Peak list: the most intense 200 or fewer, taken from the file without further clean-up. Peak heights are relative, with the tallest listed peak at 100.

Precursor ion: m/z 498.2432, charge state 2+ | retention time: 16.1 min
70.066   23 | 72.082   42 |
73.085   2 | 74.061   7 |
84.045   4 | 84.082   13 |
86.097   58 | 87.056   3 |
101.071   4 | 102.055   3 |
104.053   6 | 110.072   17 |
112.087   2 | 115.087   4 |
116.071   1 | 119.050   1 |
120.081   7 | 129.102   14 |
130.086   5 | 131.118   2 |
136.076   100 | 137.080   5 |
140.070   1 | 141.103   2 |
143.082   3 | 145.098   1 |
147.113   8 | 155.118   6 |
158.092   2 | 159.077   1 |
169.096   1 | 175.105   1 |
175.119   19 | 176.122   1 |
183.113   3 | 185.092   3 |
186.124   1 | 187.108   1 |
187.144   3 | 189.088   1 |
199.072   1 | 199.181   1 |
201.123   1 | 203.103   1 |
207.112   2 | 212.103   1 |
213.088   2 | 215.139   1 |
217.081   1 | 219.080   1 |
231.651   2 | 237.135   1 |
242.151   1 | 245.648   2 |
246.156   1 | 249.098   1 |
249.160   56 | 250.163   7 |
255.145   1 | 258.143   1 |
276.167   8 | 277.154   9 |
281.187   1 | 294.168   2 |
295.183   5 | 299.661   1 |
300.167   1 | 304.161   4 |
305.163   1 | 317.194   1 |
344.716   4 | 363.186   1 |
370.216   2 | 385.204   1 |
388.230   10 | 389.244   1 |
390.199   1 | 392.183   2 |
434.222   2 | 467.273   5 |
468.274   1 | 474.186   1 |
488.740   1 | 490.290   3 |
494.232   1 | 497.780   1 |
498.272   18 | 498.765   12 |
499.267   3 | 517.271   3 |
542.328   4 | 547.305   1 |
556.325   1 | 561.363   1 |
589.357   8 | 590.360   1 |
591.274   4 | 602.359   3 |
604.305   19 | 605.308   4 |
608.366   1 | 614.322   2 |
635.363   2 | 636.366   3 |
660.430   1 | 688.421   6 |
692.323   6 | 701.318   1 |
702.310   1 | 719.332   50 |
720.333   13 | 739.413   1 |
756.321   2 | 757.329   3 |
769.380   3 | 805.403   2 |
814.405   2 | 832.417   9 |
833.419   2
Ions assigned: 175.12 (y(1)), 246.16 (y(2)), 317.19 (y(3)), 388.23 (y(4)), 517.27 (y(5)), 604.31 (y(6)), 719.33 (y(7)), 832.42 (y(8)), 277.15 (b(2)), 392.18 (b(3)), 158.09 (y(1)-NH3), 300.17 (y(3)-NH3), 701.32 (y(7)-H2O), 702.31 (y(7)-NH3), 814.41 (y(8)-H2O), 249.16 (a(2)), 115.09 (int. AA-CO), 143.08 (int. AA), 189.09 (int. SE-CO), 199.07 (int. SE-H2O), 217.08 (int. SE), 84.05 (imm E-H2O), 86.10 (imm L/I), 102.06 (imm E), 112.09 (imm R-NH3), 136.08 (imm Y), 137.08 (imm Y isotope), 176.12 (y(1) isotope), 250.16 (a(2) isotope), 605.31 (y(6) isotope), 720.33 (y(7) isotope), 833.42 (y(8) isotope)
Ranking:
- YLDSEAAAR (99%)
PTMs: none
Formula: C42H66N12O16
Theoretical neutral mass: 994.4720 Da
Cleavages seen: 8 of 8
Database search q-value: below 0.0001

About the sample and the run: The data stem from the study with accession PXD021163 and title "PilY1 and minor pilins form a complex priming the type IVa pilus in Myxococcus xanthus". Biological source: Myxococcus xanthus DK 1622. The digestion used trypsin. Acquisition instrument: Q Exactive.